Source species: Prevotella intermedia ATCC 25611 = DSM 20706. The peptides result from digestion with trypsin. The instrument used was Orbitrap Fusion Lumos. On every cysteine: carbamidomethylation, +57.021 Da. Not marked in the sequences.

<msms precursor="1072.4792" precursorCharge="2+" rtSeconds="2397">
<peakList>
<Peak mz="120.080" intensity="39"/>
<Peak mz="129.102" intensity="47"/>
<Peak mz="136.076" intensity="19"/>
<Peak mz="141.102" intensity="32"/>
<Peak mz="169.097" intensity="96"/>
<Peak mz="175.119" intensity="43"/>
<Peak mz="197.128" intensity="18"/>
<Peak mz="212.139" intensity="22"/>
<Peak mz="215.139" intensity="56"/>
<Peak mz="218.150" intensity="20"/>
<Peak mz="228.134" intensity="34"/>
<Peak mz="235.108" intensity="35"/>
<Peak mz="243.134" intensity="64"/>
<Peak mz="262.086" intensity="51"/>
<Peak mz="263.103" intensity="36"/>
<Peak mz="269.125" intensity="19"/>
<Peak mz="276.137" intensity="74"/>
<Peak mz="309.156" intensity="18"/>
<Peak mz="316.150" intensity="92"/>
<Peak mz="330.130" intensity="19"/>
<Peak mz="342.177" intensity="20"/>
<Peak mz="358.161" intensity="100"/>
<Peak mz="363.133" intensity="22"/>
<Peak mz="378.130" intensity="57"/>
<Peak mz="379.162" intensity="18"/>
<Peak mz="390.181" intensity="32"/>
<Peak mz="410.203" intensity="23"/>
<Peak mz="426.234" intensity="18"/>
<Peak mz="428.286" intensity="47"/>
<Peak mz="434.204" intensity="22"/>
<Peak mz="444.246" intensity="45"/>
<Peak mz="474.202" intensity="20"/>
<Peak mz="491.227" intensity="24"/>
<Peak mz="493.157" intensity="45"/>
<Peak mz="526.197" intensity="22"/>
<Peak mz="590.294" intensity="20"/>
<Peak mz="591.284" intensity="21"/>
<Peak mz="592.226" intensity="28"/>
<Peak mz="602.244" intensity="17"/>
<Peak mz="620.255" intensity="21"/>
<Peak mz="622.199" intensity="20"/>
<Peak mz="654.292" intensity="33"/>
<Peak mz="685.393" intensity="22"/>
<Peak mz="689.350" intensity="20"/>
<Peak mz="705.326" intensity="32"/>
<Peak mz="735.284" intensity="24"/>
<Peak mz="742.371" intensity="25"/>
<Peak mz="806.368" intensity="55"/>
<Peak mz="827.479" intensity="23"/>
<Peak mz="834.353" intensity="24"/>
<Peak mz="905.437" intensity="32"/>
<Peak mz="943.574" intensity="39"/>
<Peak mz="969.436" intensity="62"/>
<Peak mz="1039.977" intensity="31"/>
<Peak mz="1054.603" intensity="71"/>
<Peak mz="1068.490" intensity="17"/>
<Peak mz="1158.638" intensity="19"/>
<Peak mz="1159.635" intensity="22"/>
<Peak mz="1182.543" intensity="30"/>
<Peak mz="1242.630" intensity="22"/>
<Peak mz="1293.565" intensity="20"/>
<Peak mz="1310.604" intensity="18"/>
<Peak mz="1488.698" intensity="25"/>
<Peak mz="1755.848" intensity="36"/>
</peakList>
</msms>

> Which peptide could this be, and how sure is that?
LEDFDDVQNVYTNM[Oxidation]KPAE
Match confidence: near certain, 99%

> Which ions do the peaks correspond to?
316.150 y3, 444.246 y4, 591.284 y5, 705.326 y6, 806.368 y7, 969.436 y8, 1182.543 y10, 1310.604 y11, 243.134 b2, 358.161 b3, 620.255 b5, 735.284 b6, 834.353 b7, 426.234 y4-H2O, 742.371 y7-CH4SO, 905.437 y8-CH4SO, 1293.565 y11-NH3, 602.244 b5-H2O, 215.139 a2, 330.130 int DDV, 342.177 int VQN, 363.133 int TNM[Oxidation], 378.130 int DFD, 379.162 int YTN, 390.181 int NM[Oxidation]K, 491.227 int TNM[Oxidation]K, 493.157 int DFDD, 526.197 int YTNM[Oxidation], 120.080 immonium F, 136.076 immonium Y

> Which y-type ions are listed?
y3, y4, y5, y6, y7, y8, y10 and y11.

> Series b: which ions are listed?
b2, b3, b5, b6 and b7.

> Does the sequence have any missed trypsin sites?
Count: 0.

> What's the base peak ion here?
What appears at m/z 358.161 is b3, namely the first 3 residues (LED), charge 1+.